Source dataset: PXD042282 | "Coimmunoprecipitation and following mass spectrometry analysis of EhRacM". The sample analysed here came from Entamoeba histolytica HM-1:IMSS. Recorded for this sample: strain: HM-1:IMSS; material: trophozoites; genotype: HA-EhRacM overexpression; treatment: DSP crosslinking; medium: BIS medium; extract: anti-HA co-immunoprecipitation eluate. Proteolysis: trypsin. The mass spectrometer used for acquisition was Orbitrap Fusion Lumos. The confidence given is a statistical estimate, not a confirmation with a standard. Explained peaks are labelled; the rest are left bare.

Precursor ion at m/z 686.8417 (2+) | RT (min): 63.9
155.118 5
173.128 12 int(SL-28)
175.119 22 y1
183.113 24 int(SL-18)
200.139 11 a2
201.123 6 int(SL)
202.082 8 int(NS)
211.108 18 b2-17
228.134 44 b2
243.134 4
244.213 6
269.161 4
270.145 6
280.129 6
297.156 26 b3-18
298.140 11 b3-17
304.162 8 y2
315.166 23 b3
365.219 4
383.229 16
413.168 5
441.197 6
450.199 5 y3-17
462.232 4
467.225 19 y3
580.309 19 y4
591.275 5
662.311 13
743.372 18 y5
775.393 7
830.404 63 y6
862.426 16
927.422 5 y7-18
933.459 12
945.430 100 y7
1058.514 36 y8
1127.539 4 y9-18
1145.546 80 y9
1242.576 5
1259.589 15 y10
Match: LNSLDSYLYER, near certain
Modified residues: none
Calculated monoisotopic mass: 1371.6670 Da
Precursor error: +1.3 ppm
Matched intensity: 82%
Cleavages seen: 10 of 10
Protein: UDP-glucose:glycoprotein glucosyltransferase, putative (EHI_015280, C4M0W6)
Location: 353-363
Organism: Entamoeba histolytica
Neutral mass: 1371.669 Da
Order not shown by the fragments: none